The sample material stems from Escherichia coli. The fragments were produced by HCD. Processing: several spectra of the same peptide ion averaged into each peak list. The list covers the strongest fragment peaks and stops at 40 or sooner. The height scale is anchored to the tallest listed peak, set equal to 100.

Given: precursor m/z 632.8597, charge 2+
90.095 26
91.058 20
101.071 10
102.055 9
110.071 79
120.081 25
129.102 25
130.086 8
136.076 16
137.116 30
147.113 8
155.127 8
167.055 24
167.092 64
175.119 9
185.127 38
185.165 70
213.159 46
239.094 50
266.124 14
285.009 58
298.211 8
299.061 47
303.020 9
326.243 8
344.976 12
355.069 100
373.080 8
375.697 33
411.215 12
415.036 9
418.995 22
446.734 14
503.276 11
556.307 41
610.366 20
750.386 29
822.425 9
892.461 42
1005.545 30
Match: VIIAAHGNS[Carbamidomethyl]LR[Carbamidomethyl], probability 60%
Identified fragments: 213.16 (b2), 326.24 (b3), 185.17 (a2), 110.07 (imm. H)